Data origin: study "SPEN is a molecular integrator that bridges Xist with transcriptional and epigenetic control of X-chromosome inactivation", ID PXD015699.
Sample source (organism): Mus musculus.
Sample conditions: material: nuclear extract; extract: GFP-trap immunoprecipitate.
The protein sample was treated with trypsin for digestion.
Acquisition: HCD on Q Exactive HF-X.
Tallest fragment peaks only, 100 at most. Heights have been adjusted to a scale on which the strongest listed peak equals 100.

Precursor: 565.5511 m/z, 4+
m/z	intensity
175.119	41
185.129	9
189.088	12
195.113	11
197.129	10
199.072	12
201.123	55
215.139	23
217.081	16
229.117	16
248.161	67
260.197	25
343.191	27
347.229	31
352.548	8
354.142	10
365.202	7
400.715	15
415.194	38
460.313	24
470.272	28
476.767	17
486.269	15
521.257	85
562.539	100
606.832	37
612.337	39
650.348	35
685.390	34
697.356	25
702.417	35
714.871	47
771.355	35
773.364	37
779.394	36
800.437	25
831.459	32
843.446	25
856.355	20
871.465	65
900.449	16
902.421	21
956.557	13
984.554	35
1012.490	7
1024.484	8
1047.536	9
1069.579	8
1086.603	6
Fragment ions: 248.16 [y2]; 347.23 [y3]; 460.31 [y4]; 702.42 [y6]; 831.46 [y7]; 1047.54 [y9]; 415.19 [b3]; 606.83 [b10 2+]; 650.35 [b11 2+]; 714.87 [b12 2+]; 779.39 [b13 2+]; 900.45 [b15 2+]; 685.39 [y6-NH3]; 476.77 [b8-H2O 2+]
Top candidate: REEVKAKEIESEEQNLVTK
Estimated confidence: fairly confident, 90%
Competing matches: nothing close
Elemental formula: C95H163N27O36
Calculated monoisotopic mass: 2258.1754 Da
Intensity explained: 34%
Bond coverage: 8 of 18
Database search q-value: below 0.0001
Organism: Mus musculus